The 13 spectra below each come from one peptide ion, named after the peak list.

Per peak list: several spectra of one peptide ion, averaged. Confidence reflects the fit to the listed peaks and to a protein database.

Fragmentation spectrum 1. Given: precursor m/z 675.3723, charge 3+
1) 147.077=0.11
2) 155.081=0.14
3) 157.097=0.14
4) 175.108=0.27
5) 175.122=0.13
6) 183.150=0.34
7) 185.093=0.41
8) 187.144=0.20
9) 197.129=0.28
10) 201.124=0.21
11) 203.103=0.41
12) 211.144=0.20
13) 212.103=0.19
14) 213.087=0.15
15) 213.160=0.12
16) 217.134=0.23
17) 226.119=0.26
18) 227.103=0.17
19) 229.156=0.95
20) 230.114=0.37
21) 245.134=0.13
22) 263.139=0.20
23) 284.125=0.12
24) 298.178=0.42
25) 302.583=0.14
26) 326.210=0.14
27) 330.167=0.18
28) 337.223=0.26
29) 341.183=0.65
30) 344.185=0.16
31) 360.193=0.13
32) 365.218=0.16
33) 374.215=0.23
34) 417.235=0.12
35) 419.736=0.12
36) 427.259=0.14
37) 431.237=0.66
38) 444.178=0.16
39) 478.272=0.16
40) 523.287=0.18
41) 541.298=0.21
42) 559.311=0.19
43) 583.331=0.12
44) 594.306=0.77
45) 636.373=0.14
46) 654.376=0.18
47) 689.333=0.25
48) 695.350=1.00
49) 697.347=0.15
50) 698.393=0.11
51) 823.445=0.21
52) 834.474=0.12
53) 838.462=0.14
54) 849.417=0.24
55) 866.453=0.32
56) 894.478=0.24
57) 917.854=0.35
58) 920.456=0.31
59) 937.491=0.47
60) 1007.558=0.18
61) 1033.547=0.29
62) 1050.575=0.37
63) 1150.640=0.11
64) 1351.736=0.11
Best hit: TTLTAAITTVLAK[+43.9898]TYGGAAR, probability 0.90
Annotation: y1 at 175.122; y4 at 374.215; y5 at 431.237; y6 at 594.306; y7 at 695.350; y11 at 1150.640; b2 at 203.103; b4 at 417.235; b6 at 559.311; y8-H2O at 849.417; y9-H2O at 920.456; y10-H2O at 1033.547; b2-H2O at 185.093; b3-H2O at 298.178; b6-H2O at 541.298; b7-H2O at 654.376; a2 at 175.108

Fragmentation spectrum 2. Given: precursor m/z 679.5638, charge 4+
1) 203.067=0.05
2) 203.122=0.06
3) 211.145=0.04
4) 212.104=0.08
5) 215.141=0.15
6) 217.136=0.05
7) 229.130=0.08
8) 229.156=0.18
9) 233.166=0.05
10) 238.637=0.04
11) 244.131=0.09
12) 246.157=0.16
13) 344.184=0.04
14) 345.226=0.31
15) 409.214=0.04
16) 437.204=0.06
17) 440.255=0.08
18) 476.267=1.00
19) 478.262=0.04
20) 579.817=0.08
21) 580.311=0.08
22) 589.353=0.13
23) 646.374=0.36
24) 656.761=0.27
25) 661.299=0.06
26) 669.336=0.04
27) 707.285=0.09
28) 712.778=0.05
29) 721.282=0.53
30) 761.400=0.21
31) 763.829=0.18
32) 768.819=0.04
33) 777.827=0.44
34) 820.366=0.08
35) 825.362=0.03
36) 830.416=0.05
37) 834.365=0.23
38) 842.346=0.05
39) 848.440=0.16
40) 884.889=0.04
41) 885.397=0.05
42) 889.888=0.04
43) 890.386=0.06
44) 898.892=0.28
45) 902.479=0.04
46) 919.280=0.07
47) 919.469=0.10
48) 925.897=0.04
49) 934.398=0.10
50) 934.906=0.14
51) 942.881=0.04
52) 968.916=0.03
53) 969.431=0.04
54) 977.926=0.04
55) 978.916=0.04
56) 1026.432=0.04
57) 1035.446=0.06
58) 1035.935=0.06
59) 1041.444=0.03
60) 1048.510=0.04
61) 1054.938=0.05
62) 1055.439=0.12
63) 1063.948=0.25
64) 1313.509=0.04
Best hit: IENQEGLNNFDEILEASDGIMVAR + a potassium ion in place of a proton (+37.956 Da) (site open), probability 0.90
Annotation: y2 at 246.157; y3 at 345.226; y4 at 476.267; y4++ at 238.637; y5 at 589.353; y6 at 646.374; y7 at 761.400; y8 at 848.440; y9 at 919.469; y10 at 1048.510; y2-NH3 at 229.130; y8-H2O at 830.416; a2 at 215.141

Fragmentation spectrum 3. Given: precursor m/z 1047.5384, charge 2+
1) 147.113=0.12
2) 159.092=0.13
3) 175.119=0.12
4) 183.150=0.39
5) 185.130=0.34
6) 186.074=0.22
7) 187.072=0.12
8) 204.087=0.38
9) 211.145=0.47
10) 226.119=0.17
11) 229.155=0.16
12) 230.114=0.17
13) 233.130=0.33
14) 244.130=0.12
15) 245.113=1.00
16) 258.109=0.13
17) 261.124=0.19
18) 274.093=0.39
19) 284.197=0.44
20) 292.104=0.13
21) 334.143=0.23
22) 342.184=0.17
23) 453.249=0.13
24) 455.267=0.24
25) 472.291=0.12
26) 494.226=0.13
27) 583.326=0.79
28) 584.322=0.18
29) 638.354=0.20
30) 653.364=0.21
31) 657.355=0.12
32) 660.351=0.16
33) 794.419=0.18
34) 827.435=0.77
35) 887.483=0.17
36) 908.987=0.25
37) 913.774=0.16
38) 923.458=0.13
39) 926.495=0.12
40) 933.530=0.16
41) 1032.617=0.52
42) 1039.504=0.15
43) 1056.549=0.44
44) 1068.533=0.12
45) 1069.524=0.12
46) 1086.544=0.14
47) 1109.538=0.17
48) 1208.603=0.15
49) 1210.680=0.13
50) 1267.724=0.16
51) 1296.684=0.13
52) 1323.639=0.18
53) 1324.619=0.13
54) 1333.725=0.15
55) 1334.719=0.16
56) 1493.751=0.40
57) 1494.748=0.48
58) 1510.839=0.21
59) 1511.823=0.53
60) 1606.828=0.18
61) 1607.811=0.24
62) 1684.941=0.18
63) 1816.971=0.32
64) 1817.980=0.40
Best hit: SGFPIVGLDVWEHAYYLK, probability 0.90
Annotation: y1 at 147.113; y5 at 657.355; y6 at 794.419; y7 at 923.458; y8 at 1109.538; y9 at 1208.603; y10 at 1323.639; y12 at 1493.751; b6-H2O at 583.326; Imm-W at 159.092; b6-H2O iso1 at 584.322; y12 iso1 at 1494.748

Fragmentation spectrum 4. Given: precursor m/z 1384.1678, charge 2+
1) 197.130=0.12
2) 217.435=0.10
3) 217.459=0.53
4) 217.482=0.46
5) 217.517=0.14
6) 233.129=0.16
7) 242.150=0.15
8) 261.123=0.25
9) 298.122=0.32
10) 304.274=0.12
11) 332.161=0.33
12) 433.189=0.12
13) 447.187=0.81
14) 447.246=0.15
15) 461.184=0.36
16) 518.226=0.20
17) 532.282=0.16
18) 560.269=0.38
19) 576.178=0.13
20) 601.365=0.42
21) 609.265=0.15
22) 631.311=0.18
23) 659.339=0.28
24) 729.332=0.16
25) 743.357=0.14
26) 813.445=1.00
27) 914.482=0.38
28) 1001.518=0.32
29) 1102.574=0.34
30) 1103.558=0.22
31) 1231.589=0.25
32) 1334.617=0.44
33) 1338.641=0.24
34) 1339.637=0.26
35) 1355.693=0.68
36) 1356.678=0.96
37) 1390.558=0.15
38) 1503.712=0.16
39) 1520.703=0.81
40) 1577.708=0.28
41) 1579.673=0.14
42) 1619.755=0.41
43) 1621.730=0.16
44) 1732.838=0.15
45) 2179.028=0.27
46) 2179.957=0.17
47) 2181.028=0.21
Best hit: [+56.0262]-GLAYAPYADLVWC[+57.0215]ETSTPDLELAR, probability 0.90
Annotation: y5 at 601.365; y7 at 813.445; y8 at 914.482; y9 at 1001.518; y10 at 1102.574; y11 at 1231.589; y13 at 1577.708; b5 at 532.282; int. YAP at 332.161; int. PYAD at 447.187; int. PYADL at 560.269; int. PYADLV at 659.339

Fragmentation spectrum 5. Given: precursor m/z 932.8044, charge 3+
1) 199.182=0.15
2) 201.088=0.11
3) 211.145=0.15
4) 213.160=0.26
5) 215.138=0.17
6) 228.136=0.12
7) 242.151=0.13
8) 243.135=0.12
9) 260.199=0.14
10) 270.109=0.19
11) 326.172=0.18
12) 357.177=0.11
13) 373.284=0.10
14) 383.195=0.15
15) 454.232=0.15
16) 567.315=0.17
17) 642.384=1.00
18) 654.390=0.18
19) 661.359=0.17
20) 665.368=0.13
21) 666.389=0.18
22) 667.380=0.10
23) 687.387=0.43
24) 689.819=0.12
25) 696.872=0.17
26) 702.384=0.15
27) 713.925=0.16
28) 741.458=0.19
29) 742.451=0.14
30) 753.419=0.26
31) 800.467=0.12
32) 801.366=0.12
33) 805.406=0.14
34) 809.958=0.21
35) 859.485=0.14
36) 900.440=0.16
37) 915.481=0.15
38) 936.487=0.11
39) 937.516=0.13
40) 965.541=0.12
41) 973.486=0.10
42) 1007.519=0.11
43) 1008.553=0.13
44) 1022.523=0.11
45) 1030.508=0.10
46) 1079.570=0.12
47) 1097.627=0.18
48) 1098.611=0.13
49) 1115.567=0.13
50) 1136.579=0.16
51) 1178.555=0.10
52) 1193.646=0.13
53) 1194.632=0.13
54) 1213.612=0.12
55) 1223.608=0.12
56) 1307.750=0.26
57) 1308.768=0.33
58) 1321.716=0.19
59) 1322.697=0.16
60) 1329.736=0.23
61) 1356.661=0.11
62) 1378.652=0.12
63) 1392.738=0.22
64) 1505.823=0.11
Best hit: AESAEENGYQVIIAGAGGAAHLPGMIAAK, probability 0.90
Annotation: y7 at 687.387; y8 at 800.467; y9 at 937.516; y10 at 1008.553; y11 at 1079.570; y13 at 1193.646; y15 at 1321.716; y15++ at 661.359; y16 at 1392.738; y16++ at 696.872; y17 at 1505.823; y17++ at 753.419; y18++ at 809.958; y19++ at 859.485; b2 at 201.088; b3-H2O at 270.109; int. IAG at 242.151; y13 iso1 at 1194.632; y15 iso1 at 1322.697

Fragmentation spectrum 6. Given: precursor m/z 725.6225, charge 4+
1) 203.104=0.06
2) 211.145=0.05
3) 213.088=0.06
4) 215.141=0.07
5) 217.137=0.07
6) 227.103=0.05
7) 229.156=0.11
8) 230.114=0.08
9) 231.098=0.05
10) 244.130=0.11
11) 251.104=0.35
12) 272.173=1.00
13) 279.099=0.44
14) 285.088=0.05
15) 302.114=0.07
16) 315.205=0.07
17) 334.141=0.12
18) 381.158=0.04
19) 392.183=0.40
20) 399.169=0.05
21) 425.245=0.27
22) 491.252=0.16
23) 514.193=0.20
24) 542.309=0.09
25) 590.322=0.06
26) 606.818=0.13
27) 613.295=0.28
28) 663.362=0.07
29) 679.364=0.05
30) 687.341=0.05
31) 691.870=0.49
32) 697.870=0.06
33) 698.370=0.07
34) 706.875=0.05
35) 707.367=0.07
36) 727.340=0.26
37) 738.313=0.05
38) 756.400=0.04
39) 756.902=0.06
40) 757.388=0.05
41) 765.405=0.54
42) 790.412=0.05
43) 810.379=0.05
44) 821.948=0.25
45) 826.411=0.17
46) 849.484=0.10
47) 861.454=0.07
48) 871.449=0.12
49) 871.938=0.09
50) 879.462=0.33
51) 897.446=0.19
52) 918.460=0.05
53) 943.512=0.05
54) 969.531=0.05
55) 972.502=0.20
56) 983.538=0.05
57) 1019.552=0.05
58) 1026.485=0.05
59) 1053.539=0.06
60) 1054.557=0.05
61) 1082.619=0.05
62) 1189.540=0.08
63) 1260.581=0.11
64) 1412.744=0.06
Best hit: DYLVVATTR[+0.9840]PETLLGDTGVAVNPEDPR, probability 0.90
Annotation: y2 at 272.173; y5 at 613.295; y6 at 727.340; y7 at 826.411; y8 at 897.446; y10 at 1053.539; b2 at 279.099; b3 at 392.183; b4 at 491.252; b5 at 590.322; a2 at 251.104; int. TT at 203.104; int. DP at 213.088; int. TL at 215.141; int. PE at 227.103; int. ET at 231.098; y10 iso1 at 1054.557

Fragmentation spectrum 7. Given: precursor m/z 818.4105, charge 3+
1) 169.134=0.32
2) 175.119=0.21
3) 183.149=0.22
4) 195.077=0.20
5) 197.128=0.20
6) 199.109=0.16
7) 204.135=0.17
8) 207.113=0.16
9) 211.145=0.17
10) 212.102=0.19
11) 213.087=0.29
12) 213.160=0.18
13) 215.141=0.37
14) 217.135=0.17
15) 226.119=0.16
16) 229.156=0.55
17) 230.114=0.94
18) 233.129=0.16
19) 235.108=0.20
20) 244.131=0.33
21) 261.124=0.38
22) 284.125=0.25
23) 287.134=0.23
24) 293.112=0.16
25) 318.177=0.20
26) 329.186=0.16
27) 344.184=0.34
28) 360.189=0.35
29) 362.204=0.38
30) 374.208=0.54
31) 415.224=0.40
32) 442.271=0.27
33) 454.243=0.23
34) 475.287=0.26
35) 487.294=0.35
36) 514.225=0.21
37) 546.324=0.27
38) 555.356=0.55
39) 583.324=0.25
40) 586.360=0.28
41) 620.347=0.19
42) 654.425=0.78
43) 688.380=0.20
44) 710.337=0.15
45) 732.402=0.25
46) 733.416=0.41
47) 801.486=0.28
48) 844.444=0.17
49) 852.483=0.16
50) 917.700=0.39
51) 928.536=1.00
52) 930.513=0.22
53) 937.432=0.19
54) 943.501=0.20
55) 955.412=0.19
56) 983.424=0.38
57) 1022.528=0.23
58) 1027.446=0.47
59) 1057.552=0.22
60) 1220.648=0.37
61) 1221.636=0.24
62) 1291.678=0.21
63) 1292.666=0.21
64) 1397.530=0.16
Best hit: [+45.9877]-TQGAAAFEGAVIAYEPVWAIGTGK, probability 0.90
Annotation: y2 at 204.135; y4 at 362.204; y5 at 475.287; y6 at 546.324; y7 at 732.402; y9 at 928.536; y10 at 1057.552; y11 at 1220.648; y12 at 1291.678; y4-H2O at 344.184; y11 iso1 at 1221.636; y12 iso1 at 1292.666

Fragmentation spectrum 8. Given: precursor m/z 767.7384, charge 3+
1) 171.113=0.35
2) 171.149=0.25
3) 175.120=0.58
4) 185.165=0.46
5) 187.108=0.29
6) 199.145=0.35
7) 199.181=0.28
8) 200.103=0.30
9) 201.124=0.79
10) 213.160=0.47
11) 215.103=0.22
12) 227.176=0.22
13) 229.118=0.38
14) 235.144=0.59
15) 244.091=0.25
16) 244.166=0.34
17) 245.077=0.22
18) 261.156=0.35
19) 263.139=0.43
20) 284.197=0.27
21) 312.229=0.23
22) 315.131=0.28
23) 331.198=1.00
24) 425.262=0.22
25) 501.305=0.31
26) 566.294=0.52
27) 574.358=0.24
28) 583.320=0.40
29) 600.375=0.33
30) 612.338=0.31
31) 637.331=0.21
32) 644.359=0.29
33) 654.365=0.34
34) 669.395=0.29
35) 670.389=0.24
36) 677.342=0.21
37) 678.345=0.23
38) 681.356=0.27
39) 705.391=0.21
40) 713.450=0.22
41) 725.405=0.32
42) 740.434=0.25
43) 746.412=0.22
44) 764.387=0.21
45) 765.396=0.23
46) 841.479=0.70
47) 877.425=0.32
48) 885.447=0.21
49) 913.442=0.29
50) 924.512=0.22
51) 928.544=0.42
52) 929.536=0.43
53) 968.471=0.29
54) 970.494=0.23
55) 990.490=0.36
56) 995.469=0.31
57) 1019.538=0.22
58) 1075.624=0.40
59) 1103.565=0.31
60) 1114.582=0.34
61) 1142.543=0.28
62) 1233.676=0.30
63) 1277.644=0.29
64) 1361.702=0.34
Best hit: VLAEQALAQ[+15.9949]PTTDELMTLVNK, probability 0.90
Annotation: y2 at 261.156; y5 at 574.358; y6 at 705.391; y12 at 1361.702; y12++ at 681.356; b2 at 213.160; b3 at 284.197; b6 at 612.338; a2 at 185.165

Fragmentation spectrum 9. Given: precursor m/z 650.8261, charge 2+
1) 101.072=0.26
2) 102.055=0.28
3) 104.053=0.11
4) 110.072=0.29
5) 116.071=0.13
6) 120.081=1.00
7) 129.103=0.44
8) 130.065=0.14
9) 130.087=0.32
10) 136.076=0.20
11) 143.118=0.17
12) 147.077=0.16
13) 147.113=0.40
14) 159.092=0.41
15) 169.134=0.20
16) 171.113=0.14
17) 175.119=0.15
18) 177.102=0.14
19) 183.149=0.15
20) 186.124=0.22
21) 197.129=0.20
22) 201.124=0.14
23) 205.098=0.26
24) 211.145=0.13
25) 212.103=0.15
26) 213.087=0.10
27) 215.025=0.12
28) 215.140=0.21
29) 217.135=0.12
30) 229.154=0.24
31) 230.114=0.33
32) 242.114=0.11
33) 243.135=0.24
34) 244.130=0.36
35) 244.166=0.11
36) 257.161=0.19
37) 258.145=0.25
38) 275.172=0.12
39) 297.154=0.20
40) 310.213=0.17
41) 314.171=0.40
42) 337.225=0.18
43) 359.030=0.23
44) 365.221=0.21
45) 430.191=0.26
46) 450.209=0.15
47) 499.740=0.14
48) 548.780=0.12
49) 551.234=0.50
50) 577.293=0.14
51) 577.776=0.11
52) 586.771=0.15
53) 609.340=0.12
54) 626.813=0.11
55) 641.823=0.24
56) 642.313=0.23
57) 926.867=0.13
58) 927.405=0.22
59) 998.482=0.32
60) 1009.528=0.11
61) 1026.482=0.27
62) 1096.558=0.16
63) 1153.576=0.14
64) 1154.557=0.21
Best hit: FGSGWAWLVQK plus a sodium ion in place of a proton (+21.982 Da), site not determined, probability 0.90
Annotation: y2 at 297.154; y8 at 1009.528; y9 at 1096.558; y9++ at 548.780; y10 at 1153.576; y10++ at 577.293; b2 at 205.098; a2 at 177.102; parent-H2O++ at 641.823; parent-NH3++ at 642.313; Imm-Q at 101.072; Imm-F at 120.081; Imm-W at 159.092

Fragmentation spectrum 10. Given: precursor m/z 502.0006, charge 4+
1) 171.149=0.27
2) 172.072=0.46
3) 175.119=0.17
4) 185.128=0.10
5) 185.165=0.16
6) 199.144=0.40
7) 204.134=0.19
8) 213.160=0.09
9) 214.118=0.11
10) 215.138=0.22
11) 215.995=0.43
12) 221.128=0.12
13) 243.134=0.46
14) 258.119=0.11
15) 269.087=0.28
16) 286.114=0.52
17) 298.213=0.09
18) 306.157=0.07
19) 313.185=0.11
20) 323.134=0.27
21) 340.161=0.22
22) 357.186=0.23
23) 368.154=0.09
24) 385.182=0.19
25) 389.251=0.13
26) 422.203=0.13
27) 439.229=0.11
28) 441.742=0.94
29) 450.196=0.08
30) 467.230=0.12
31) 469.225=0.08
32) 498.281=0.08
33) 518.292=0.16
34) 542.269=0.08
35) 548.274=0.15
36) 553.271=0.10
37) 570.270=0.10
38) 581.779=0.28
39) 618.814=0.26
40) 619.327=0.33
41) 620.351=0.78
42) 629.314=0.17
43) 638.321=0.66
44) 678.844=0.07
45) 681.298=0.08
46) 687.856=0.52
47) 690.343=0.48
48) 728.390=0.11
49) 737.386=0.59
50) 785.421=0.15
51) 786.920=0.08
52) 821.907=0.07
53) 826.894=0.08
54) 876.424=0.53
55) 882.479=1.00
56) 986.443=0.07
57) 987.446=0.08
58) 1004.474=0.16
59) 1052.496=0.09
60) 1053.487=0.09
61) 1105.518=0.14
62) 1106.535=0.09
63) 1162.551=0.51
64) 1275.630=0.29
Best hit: M[+15.9949]GNNVVVLGTQWGDEGKGK, probability 0.99
Annotation: y2 at 204.134; y4 at 389.251; y5 at 518.292; y7 at 690.343; y8 at 876.424; y9 at 1004.474; y10 at 1105.518; y10++ at 553.271; y11 at 1162.551; y11++ at 581.779; y12 at 1275.630; y12++ at 638.321; y13++ at 687.856; y14++ at 737.386; y15++ at 786.920; y9-NH3 at 987.446; y12-H2O++ at 629.314; y13-H2O++ at 678.844; y14-H2O++ at 728.390; int. VV-CO at 171.149; int. GN at 172.072; int. VL-CO at 185.165; int. VV at 199.144; int. VL at 213.160; int. NV at 214.118; int. GNN at 286.114; int. VVV at 298.213; int. NVV at 313.185; int. GNNV at 385.182; y10 iso1 at 1106.535

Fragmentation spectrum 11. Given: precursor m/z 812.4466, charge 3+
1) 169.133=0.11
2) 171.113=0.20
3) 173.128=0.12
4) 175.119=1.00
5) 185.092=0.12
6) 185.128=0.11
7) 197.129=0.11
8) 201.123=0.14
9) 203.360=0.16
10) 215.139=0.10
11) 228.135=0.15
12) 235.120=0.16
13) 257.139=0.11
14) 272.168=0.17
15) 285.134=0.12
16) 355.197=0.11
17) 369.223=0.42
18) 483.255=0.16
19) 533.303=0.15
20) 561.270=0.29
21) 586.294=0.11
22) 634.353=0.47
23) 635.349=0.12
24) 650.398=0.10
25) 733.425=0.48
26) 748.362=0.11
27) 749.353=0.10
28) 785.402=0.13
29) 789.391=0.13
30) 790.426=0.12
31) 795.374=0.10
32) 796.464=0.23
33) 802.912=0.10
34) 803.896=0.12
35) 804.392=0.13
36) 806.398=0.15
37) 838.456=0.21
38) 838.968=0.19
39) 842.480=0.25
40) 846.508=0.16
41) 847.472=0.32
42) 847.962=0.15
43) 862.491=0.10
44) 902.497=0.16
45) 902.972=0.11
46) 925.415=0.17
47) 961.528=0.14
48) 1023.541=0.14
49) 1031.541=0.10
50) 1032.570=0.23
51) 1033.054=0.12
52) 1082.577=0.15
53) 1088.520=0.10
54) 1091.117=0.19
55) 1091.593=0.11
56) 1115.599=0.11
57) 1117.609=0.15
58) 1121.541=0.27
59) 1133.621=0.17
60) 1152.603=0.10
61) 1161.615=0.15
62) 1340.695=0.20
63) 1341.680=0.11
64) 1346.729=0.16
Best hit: IGTTGAIQPHINVGDVL[+15.9949]VTTASVR, probability 0.90
Annotation: y1 at 175.119; y5 at 533.303; y6 at 634.353; y7 at 733.425; y8 at 862.491; y11 at 1133.621; y13 at 1346.729; y16++ at 847.472; y21++ at 1082.577; y23++ at 1161.615; b2 at 171.113; b3 at 272.168; y11-H2O at 1115.599; y15-NH3++ at 790.426; y16-H2O++ at 838.456; y16-NH3++ at 838.968; y17-H2O++ at 902.497; y17-NH3++ at 902.972; y20-NH3++ at 1023.541; y23-H2O++ at 1152.603; b4-H2O at 355.197; b6-H2O at 483.255; int. VT-CO at 173.128; int. AI at 185.128; int. VT at 201.123; int. IN at 228.135; int. PH at 235.120; y6 iso1 at 635.349; y16++ iso1 at 847.962

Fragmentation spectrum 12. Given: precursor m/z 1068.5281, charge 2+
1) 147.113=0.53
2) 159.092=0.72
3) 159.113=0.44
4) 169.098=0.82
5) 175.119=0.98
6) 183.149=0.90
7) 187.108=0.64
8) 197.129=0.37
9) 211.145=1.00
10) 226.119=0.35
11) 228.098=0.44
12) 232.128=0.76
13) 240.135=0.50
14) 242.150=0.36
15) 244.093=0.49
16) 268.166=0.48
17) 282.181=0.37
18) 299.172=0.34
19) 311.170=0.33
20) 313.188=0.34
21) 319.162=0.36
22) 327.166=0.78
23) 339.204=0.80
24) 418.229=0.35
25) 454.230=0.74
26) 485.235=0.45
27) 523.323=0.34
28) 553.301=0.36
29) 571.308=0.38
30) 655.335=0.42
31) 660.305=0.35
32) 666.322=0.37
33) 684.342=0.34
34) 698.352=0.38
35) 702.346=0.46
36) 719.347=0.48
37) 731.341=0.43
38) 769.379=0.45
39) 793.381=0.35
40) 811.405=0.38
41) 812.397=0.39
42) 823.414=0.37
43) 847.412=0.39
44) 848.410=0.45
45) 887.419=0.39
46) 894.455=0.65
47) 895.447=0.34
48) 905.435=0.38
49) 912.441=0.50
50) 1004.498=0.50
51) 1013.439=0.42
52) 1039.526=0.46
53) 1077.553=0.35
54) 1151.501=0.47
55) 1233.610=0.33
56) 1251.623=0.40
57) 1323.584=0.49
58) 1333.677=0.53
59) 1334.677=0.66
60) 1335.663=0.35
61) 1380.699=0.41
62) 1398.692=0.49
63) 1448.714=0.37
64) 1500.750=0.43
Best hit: VSISTTMGAGVAVDQ[+0.9840]AGLSASVN, probability 0.90
Annotation: y2 at 232.128; y3 at 319.162; y9 at 847.412; b2 at 187.108; b9 at 848.410; b10 at 905.435; b11 at 1004.498; y16-H2O at 1398.692; b2-H2O at 169.098; b3-H2O at 282.181; b6-H2O at 571.308; b7-H2O at 702.346; b10-H2O at 887.419; a2 at 159.113; int. AGL at 242.150; int. AGVA at 299.172

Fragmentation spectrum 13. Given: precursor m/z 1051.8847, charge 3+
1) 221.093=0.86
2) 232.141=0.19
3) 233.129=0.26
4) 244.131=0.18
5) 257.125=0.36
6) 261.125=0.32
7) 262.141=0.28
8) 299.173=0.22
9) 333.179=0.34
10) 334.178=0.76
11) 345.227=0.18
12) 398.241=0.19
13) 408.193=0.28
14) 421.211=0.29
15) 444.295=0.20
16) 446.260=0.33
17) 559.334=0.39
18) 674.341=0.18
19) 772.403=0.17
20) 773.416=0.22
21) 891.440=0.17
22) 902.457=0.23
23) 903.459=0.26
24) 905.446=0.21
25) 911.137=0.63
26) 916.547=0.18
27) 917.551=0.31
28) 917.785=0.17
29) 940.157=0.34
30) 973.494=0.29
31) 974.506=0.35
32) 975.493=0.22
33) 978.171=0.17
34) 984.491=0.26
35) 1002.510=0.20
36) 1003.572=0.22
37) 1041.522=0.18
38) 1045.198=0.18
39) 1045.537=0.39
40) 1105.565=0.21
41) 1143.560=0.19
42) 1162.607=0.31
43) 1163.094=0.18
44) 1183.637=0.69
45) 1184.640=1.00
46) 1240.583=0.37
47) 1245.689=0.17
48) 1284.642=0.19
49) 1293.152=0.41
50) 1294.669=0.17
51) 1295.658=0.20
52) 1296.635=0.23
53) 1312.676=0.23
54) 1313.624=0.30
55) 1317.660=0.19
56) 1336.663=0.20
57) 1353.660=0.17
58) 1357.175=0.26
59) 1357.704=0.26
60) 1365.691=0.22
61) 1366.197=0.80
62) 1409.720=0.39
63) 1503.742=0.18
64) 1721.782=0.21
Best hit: GYLSPYFINKPET[+42.0106]GAVELESPFILLADK, probability 0.90
Annotation: y2 at 262.141; y3 at 333.179; y4 at 446.260; y5 at 559.334; y8 at 916.547; y9 at 1003.572; y11 at 1245.689; b2 at 221.093; b3 at 334.178; b4 at 421.211; b10 at 1183.637; b12 at 1409.720; y2-H2O at 244.131; y12-NH3 at 1357.704; b18-H2O++ at 1002.510; int. PYF at 408.193; b10 iso1 at 1184.640

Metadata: The sample was obtained from Escherichia coli. Fragmentation type: HCD.